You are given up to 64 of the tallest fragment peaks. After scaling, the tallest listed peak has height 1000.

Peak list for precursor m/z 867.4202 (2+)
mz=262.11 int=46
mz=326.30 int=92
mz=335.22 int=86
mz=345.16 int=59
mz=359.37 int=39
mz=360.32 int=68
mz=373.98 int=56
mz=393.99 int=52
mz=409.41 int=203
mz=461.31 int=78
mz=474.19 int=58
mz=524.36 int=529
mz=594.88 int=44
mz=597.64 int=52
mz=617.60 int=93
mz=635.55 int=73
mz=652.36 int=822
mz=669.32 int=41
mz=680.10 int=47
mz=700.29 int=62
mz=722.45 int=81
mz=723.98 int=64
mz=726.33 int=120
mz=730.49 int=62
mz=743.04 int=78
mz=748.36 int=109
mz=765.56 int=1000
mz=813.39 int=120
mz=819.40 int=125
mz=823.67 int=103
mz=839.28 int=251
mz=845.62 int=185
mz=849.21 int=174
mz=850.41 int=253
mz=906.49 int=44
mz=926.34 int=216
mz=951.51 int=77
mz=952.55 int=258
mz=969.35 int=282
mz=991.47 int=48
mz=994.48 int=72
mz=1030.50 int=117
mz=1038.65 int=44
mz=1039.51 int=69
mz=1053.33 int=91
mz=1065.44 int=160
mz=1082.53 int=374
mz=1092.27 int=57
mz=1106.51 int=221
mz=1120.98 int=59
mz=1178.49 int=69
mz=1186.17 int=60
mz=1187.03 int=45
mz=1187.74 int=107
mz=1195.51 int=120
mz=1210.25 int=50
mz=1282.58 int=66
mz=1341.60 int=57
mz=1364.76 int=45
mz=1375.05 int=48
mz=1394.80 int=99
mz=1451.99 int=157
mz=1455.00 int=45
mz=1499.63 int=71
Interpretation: (+26)-QQSEEDLLLQDFSR 85%
Modifications: an acetaldehyde adduct on the N-terminus; Calculated mass: 1732.8268 Da; Error: -0.5 ppm; Share of listed intensity explained: 53%; Cleavages seen: 9 of 13; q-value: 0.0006; Source protein: Translocon-associated protein subunit gamma (SSR3, Q9UNL2); Position in protein: 9-22; Protein's organism: Homo sapiens; Residues whose order the peaks leave open: Q1-Q2, S13-R14
Fragment ions: 262.11 = y2; 409.41 = y3; 524.36 = y4; 652.36 = y5; 726.33 = b6-NH3; 748.36 = y6-NH3; 765.56 = y6; 839.28 = b7-NH3; 951.51 = b8-H2O; 952.55 = b8-NH3; 969.35 = b8; 991.47 = y8; 1082.53 = b9; 1106.51 = y9; 1364.76 = y11; 1451.99 = y12

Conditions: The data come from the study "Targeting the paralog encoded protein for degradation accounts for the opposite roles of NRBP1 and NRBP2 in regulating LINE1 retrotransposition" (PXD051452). Sample source (organism): Homo sapiens. The study asks how the paralogous pseudokinases NRBP1 and NRBP2 regulate LINE1 retrotransposition. Endogenous NRBP1/2 was immunoprecipitated from MCF-7 cells with an antibody recognising both proteins and compared with a normal rabbit IgG control, in three replicates, to define the interactome. Sample details: strain: MCF-7; material: cells; extract: immunoprecipitate, in-gel trypsin digest. Peptides were produced with trypsin as the protease. The fragment scans are low resolution (about ±0.5 m/z).